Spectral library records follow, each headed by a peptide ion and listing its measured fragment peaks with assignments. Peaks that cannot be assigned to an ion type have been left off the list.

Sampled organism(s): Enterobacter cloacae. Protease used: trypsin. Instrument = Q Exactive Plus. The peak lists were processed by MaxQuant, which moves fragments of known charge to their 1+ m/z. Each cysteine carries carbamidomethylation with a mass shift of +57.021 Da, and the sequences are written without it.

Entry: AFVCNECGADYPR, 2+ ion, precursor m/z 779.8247
BEGIN PEAKS
(120.081, 307) immonium F,
(133.043, 124) immonium C(cam),
(136.075, 26) immonium Y,
(175.120, 166) y1,
(191.118, 417) a2,
(219.113, 758) b2,
(232.112, 29) internal VC-28,
(244.092, 18) internal NE,
(260.105, 102) internal VC,
(272.173, 329) y2,
(275.081, 78) internal CN,
(318.182, 138) b3,
(374.150, 28) internal VCN,
(404.126, 102) internal CNE,
(407.175, 26) internal FVC,
(435.236, 540) y3,
(550.267, 116) y4,
(678.322, 401) y6,
(704.278, 41) b6-17,
(838.353, 642) y7,
(949.394, 74) y8-18,
(967.395, 359) y8,
(1064.420, 55) y9-17,
(1081.437, 676) y9,
(1241.467, 999) y10,
(1340.545, 301) y11
END PEAKS
Certainty: 0.99

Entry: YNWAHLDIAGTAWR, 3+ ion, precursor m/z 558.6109
BEGIN PEAKS
(136.076, 999) immonium Y,
(159.092, 149) immonium W,
(175.120, 206) y1,
(261.088, 69) b2-17,
(278.114, 174) b2,
(286.651, 71) y5-18(2+),
(344.173, 76) y2-17,
(361.201, 117) y2,
(366.179, 103) internal HLD,
(395.183, 124) internal WAH,
(432.237, 138) y3,
(437.216, 70) internal AHLD,
(533.286, 155) y4,
(572.300, 71) y5-18,
(590.307, 739) y5,
(643.335, 79) y6-18,
(661.344, 566) y6,
(774.428, 191) y7,
(889.455, 392) y8,
(900.409, 345) b7,
(1002.537, 278) y9,
(1139.601, 345) y10,
(1396.718, 80) y12,
(1510.761, 116) y13
END PEAKS
Certainty: 0.99

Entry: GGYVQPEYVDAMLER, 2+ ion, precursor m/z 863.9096
BEGIN PEAKS
(136.076, 284) immonium Y,
(175.119, 86) y1,
(200.140, 11) internal VQ-28,
(227.103, 18) internal PE,
(228.135, 45) internal VQ,
(278.115, 284) b3,
(304.163, 10) y2,
(349.189, 102) a4,
(377.183, 111) b4,
(390.166, 13) internal PEY,
(417.247, 15) y3,
(487.228, 13) b5-18,
(619.326, 136) y5,
(734.350, 79) y6,
(833.416, 54) y7,
(996.488, 74) y8,
(1125.529, 45) y9,
(1222.580, 999) y10,
(1332.630, 109) y11-18,
(1333.615, 122) y11-17,
(1350.640, 92) y11
END PEAKS
Certainty: 0.99

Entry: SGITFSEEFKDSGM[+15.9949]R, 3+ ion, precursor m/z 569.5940
BEGIN PEAKS
(120.081, 367) immonium F,
(143.118, 107) internal GI-28,
(145.061, 84) b2,
(158.093, 42) y1-17,
(171.113, 55) internal GI,
(175.120, 239) y1,
(187.145, 232) internal IT-28,
(189.087, 67) internal SE-28,
(197.129, 53) internal IT-18,
(207.113, 37) internal FS-28,
(215.140, 215) internal IT,
(217.081, 108) internal SE,
(221.129, 462) internal TF-28,
(230.151, 40) a3,
(235.109, 55) internal FS,
(244.130, 117) internal KD,
(249.124, 124) internal TF,
(258.145, 124) b3,
(318.147, 40) internal TFS-18,
(336.158, 44) internal TFS,
(359.199, 151) b4,
(402.211, 189) y4-64,
(466.208, 213) y4,
(581.235, 203) y5,
(645.333, 137) y6-64,
(709.334, 190) y6,
(716.326, 71) y12-18(2+),
(781.870, 40) y13(2+),
(792.402, 210) y7-64,
(856.391, 109) y7,
(921.452, 182) y8-64,
(967.439, 57) y8-18,
(985.446, 139) y8,
(1050.492, 82) y9-64,
(1096.474, 52) y9-18,
(1114.489, 157) y9,
(1137.520, 636) y10-64,
(1183.526, 64) y10-18,
(1201.518, 793) y10,
(1284.587, 380) y11-64,
(1348.585, 635) y11,
(1367.624, 91) b13-18,
(1385.637, 858) b13,
(1449.634, 999) y12,
(1498.729, 37) y13-64
END PEAKS
Certainty: 0.99

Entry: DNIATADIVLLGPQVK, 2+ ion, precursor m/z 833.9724
BEGIN PEAKS
(129.103, 35) y1-18,
(130.086, 23) y1-17,
(147.113, 43) y1,
(173.093, 28) internal AT,
(185.129, 20) internal IA,
(199.182, 27) internal LL-28,
(200.140, 20) internal NI-28,
(202.083, 61) a2,
(212.067, 61) b2-18,
(213.051, 58) b2-17,
(226.119, 81) internal PQ,
(227.176, 20) internal LL,
(228.135, 29) internal NI,
(230.078, 999) b2,
(246.182, 47) y2,
(283.141, 84) internal GPQ,
(288.121, 22) internal TAD,
(315.167, 112) a3,
(325.188, 41) internal PQV,
(326.134, 31) b3-17,
(343.161, 436) b3,
(359.157, 38) internal ATAD,
(382.211, 85) internal GPQV,
(397.174, 34) b4-17,
(399.224, 29) internal ADIV,
(414.200, 142) b4,
(471.294, 481) y4,
(497.237, 51) b5-18,
(515.248, 68) b5,
(528.316, 963) y5,
(568.273, 55) b6-18,
(586.287, 33) b6,
(641.400, 378) y6,
(683.296, 65) b7-18,
(701.311, 64) b7,
(754.485, 422) y7,
(796.380, 32) b8-18,
(797.365, 35) b8-17,
(814.394, 74) b8,
(853.555, 363) y8,
(895.448, 24) b9-18,
(913.464, 73) b9,
(966.639, 164) y9,
(1026.549, 29) b10,
(1081.665, 329) y10,
(1152.704, 322) y11,
(1253.750, 574) y12,
(1324.788, 463) y13
END PEAKS
Certainty: 0.99